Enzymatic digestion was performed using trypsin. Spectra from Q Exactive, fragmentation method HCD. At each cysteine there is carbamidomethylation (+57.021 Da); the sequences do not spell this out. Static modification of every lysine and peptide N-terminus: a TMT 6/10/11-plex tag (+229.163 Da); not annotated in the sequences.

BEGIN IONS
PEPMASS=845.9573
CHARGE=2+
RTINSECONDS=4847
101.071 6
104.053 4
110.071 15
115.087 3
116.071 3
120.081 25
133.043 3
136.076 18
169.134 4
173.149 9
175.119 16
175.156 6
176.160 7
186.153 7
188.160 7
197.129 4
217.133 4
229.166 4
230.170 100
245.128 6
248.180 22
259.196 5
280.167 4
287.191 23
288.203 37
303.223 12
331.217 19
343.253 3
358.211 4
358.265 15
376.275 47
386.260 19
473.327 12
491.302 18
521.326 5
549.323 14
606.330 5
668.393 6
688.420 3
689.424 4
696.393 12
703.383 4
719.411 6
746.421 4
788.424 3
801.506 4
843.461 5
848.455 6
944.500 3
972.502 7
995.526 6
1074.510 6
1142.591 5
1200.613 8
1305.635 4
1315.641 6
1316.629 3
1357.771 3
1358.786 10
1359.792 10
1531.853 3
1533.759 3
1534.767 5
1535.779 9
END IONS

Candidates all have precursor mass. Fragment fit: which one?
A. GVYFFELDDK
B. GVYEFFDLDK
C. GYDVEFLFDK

A - GVYFFELDDK.

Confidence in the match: confident, 99%
Peak assignments:
- F immonium, 120.081
- Y immonium, 136.076
- whole tag, 230.170
- a1, 259.196
- b1, 287.191
- a2, 358.265
- y1, 376.275
- b2, 386.260
- y2, 491.302
- a3, 521.326
- b3, 549.323
- y3, 606.330
- a4, 668.393
- b4, 696.393
- y4, 719.411
- b5, 843.461
- y5, 848.455
- b6, 972.502
- y6, 995.526
- y7, 1142.591
- b8, 1200.613
- b9, 1315.641